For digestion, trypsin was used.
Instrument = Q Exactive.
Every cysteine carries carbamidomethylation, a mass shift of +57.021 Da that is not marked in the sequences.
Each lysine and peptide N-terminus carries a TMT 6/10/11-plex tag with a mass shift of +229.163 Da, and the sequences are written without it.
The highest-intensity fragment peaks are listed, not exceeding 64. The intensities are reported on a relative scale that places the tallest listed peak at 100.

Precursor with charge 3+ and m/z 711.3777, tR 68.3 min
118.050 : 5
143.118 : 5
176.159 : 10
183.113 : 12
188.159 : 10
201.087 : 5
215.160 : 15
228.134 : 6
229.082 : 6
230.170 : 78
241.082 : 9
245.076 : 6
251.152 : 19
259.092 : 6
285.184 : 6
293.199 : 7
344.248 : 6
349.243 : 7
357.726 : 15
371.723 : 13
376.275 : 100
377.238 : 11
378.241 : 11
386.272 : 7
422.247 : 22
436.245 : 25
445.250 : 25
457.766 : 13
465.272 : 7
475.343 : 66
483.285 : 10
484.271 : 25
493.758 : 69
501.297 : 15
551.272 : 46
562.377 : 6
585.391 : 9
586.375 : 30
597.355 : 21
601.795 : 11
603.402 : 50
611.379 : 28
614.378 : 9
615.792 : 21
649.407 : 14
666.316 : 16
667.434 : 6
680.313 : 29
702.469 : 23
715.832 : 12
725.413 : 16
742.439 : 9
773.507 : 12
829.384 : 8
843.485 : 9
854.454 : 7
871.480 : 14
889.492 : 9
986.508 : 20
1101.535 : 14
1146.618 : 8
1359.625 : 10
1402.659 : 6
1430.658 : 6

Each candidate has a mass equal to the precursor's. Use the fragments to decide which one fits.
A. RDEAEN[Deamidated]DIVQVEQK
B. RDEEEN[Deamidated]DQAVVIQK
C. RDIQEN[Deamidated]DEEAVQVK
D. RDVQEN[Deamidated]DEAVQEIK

Option: C; peptide: RDIQEN[Deamidated]DEEAVQVK. Matching b and y ions: 4 for A, 4 for B, 23 for C and 4 for D.

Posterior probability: 99%
Peak identities: {"y1": 376.275, "whole tag": 230.170, "b6++": 493.758, "y2": 475.343, "y3": 603.402, "b7++": 551.272, "y3-NH3": 586.375, "b9++": 680.313, "b5++": 436.245, "b2-NH3": 484.271, "y4": 702.469, "b3-NH3": 597.355, "b8++": 615.792, "b6": 986.508, "b2++": 251.152, "b4-NH3": 725.413, "b2": 501.297, "b5": 871.480, "b7": 1101.535, "b4++": 371.723, "b10++": 715.832, "y5": 773.507, "b9": 1359.625, "b2-H2O": 483.285, "a5": 843.485, "b4": 742.439, "int EE-H2O": 241.082, "b3": 614.378, "y3-H2O": 585.391, "y8": 1146.618, "b5-NH3": 854.454, "b1": 386.272, "int EN[Deamidated]": 245.076, "a10": 1402.659, "int VQ": 228.134, "b10": 1430.658, "int EE": 259.092, "int EA": 201.087}